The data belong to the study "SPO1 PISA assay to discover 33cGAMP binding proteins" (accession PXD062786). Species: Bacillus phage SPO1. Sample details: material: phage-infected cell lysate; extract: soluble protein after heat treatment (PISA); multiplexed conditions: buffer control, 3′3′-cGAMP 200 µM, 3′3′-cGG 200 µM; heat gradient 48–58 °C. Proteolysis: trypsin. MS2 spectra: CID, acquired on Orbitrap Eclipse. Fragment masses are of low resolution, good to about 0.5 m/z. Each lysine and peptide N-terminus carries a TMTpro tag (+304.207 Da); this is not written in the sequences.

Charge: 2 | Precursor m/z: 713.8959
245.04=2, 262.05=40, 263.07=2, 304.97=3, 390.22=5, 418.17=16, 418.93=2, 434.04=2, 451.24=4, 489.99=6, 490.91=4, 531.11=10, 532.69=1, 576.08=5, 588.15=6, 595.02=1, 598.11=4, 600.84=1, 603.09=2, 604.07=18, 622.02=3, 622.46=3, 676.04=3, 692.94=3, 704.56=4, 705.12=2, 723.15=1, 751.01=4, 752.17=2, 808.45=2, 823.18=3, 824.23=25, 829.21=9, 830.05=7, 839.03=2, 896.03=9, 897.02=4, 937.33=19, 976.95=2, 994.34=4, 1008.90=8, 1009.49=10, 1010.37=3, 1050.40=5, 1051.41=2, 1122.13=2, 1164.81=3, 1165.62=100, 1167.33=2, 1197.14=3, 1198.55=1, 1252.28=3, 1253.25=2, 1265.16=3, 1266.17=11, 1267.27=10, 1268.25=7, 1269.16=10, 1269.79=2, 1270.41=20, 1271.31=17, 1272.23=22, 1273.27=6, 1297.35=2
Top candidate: LLGYGEIDSR (0.99)
Modifications: only the fixed ones | Error: -1.1 ppm | Matched intensity: 48% | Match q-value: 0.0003 | Order not fixed by the main ion series: G5-E6, S9-R10
Peak labels:
b8	1165.62
y2	262.05
b6	937.33
b1	418.17
b2	531.11
y9	1009.49
y8	896.03
b3	588.15
y4	489.99
b7	1050.40
a1	390.22
y8 iso1	897.02
y9 iso1	1010.37
y6	676.04
b7 iso1	1051.41